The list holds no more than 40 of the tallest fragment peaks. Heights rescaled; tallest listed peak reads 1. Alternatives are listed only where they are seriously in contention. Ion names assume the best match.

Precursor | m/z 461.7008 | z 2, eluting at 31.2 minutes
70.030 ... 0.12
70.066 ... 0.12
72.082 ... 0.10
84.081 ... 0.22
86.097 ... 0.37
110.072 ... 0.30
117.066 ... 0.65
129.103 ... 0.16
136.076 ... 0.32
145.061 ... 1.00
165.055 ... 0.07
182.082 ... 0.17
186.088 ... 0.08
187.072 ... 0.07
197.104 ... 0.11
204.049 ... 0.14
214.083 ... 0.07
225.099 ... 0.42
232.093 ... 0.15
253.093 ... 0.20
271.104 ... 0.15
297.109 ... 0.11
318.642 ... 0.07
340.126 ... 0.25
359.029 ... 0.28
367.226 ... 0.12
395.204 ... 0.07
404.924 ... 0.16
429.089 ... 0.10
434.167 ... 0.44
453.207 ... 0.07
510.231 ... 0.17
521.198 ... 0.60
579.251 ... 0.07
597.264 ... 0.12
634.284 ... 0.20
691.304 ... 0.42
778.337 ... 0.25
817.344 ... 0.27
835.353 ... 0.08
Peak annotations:
- y1 +Y, 182.08
- y2 +D, 297.11
- y3 +H, 434.17
- y4 +S, 521.20
- y5 +L, 634.28
- y6 +G, 691.30
- y7 +S, 778.34
- y8 +G, 835.35
- b2 +SG, 145.06
- b3 +S, 232.09
- y8-H2O, 817.34
- b3-H2O, 214.08
- b4-H2O, 271.10
- a2, 117.07
- SH-CO internal, 197.10
- SH internal, 225.10
- HD internal, 253.09
- SHD internal, 340.13
- GLSH internal, 395.20
- LSHD internal, 453.21
- Imm-L/I, 86.10
- Imm-H, 110.07
- Imm-Y, 136.08
Candidates:
1. SGSGLSHDY (confident)
Modified residues: none | Monoisotopic mass: 921.3828 Da | Error: +4.6 ppm | Bonds covered: 8 of 8 | Source protein: DDB1- and CUL4-associated factor 5 (DCAF5, Q96JK2) | Residues: 396-404 | Organism: Homo sapiens | Precursor neutral mass: 921.387 Da | Order not fixed by the main ion series: none

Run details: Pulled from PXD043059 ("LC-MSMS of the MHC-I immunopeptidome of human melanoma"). The sample comes from Homo sapiens. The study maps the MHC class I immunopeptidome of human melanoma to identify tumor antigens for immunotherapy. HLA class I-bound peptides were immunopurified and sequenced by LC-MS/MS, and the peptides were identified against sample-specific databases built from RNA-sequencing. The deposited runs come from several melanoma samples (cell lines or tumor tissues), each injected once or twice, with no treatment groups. Recorded for this sample: extract: MHC class I immunoprecipitated peptides. The spectra come from peptides that were not subjected to protease digestion. Source instrument: orbitrap.